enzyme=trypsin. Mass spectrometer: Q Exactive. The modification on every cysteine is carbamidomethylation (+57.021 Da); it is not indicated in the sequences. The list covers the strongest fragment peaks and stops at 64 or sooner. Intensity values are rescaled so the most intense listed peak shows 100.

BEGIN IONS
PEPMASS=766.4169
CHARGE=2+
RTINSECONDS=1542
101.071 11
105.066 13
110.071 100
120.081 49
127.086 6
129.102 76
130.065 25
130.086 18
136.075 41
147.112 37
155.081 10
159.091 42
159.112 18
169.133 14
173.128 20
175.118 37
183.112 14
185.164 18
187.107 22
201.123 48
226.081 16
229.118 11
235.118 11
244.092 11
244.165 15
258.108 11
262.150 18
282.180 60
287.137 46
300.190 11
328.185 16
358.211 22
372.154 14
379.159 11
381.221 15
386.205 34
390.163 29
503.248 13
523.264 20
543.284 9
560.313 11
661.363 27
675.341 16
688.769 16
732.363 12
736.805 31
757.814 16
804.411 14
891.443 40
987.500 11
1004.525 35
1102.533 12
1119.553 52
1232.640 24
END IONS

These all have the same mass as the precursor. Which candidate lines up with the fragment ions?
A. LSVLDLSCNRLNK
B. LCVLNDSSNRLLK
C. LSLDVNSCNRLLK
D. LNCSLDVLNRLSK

LSVLDLSCNRLNK, candidate A. Compare the matched b and y ions: 8 for A, 1 for B, 3 for C and 1 for D.

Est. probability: 99%
Labelled peaks:
147.112,y1+
804.411,y6+
891.443,y7+
1004.525,y8+
1119.553,y9+
1232.640,y10+
201.123,b2+
300.190,b3+
129.102,y1-H2O+
130.086,y1-NH3+
987.500,y8-NH3+
1102.533,y9-NH3+
183.112,b2-H2O+
282.180,b3-H2O+
173.128,a2+
328.185,int VLD